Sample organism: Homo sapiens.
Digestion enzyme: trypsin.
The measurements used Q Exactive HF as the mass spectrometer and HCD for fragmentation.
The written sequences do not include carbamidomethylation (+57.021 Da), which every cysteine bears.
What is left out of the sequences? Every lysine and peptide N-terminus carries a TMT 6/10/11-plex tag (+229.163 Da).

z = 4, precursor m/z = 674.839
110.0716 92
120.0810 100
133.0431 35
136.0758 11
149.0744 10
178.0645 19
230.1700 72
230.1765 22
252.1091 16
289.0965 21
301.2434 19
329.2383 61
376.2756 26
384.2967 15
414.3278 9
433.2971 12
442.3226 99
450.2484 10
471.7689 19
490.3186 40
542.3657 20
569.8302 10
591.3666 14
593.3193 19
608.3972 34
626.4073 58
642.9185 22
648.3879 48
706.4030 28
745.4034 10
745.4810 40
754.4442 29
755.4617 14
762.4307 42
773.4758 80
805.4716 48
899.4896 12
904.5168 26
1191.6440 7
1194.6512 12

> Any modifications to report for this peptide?
None to report.

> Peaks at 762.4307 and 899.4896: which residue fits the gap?
The gap is 137.0589, which matches histidine (H), residue mass 137.0589.

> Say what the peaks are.
y1	376.28
y2	433.30
y3	490.32
y4	591.37
y5	648.39
y6	762.43
y7	899.49
y7^2+	450.25
b1	329.24
b2	442.32
b4	626.41
b5	773.48
b6	904.52
y6-NH3	745.40
b4-H2O	608.40
b5-H2O	755.46
a1	301.24
a2	414.33
a5	745.48
int(NH)	252.11
int(CQ)	289.10
immonium H	110.07
immonium F	120.08
immonium C(cam)	133.04
cleaved tag	230.17

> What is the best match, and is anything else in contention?
VIPSFMCQAGDFTNHNGTGGK - 0.99